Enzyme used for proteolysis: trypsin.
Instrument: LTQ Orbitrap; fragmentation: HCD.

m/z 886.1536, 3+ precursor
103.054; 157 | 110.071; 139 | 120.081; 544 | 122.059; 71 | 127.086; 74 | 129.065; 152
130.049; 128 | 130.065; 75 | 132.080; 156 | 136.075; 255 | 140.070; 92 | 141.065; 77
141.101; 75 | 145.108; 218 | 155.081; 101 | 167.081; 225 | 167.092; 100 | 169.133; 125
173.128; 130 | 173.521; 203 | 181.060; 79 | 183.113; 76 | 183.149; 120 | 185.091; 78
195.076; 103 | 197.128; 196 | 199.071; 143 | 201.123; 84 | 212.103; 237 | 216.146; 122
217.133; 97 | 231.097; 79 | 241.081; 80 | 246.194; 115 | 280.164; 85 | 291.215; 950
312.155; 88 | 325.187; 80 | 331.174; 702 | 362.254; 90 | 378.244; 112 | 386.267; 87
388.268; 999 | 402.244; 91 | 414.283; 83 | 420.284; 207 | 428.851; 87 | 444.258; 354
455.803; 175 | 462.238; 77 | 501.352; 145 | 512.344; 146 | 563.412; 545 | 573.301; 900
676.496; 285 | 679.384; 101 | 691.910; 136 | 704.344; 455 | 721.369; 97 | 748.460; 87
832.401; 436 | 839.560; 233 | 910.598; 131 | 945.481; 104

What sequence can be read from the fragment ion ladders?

The 3+ precursor at m/z 886.1536 corresponds to a neutral mass of 2655.439 Da.

Stepping through the y ions from the C-terminus, beginning from water plus a proton (19.018):
y1 291.215: +272.197 = K(+144.10)
y2 563.412: +272.197 = K(+144.10)
y3 676.496: +113.084 = L/I
y4 839.560: +163.064 = Y
y5 910.598: +71.038 = A
Subtract the last y ion from the whole peptide (MH+): 1745.85 = a gap, not read here

b series, N-terminal end first, starting from the mass of a proton (1.007):
b1 216.146: +215.139 = A with the terminal +144.10
b2 331.174: +115.028 = D
b3 444.258: +113.084 = L/I
b4 573.301: +129.043 = E
b5 704.344: +131.043 = M
b6 832.401: +128.057 = Q
b7 945.481: +113.080 = L/I

The complement of y 910.598 lies 801.37 from b 945.481: a gap, not read here

Combined: (+144.10)-ADLEMQL[801.37 Da]AYLK(+144.10)K(+144.10). These steps give only the mass of each gap. Read L as L or I.

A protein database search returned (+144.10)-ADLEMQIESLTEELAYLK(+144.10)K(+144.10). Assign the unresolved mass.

The gap of 801.37 is ESLTEEL, calculated 801.376.
Whole peptide: calculated 2655.441 Da, measured 2655.439.

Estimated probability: 99%
Peak annotations: imm. Y = 136.075, cleaved tag = 145.108, int(SL-28) = 173.128, int(SL-18) = 183.113, int(SL) = 201.123, b1 = 216.146, int(TE) = 231.097, y1 = 291.215, b2 = 331.174, y4^2 = 420.284, b3 = 444.258, y5^2 = 455.803, y6^2 = 512.344, y2 = 563.412, b4 = 573.301, y3 = 676.496, y9^2 = 691.910, b5 = 704.344, y10^2 = 748.460, b6 = 832.401, y4 = 839.560, y5 = 910.598, b7 = 945.481